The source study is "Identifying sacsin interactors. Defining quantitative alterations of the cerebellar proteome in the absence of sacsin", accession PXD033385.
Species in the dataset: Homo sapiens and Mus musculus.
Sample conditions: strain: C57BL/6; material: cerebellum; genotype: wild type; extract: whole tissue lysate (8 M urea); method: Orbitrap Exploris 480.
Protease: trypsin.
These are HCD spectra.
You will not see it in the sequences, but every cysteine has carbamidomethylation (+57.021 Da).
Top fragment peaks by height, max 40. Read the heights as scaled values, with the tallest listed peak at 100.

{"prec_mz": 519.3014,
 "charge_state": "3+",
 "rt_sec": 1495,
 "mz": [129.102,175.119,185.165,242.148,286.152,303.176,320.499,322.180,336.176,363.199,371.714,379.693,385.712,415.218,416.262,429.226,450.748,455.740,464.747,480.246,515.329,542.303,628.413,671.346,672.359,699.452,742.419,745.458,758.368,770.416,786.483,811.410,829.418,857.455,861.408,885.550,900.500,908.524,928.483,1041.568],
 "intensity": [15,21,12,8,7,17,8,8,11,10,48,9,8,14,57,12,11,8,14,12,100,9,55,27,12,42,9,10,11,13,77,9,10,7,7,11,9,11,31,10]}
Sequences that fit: {"RKQEEVSAIVIQR": "very strong"}
Chemical formula: C66H118N22O21
Theoretical neutral mass: 1554.8842 Da
Precursor error: -1.2 ppm
Intensity explained: 71%
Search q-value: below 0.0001
Source protein: Sodium channel protein type 2 subunit alpha (Scn2a, B1AWN6)
Species: Mus musculus
Neutral mass: 1554.882 Da
Order taken from the database: R1-E4
Assigned peaks: y1 (175.119), IQ internal (242.148), y2-NH3 (286.152), y2 (303.176), b5^2+ (336.176), b6^2+ (385.712), y3 (416.262), b7^2+ (429.226), b8-H2O^2+ (455.740), b8^2+ (464.747), y4 (515.329), b4 (542.303), y5 (628.413), b5 (671.346), y6 (699.452), a6 (742.419), b6 (770.416), y7 (786.483), b7 (857.455), y8 (885.550), b8 (928.483), b9 (1041.568)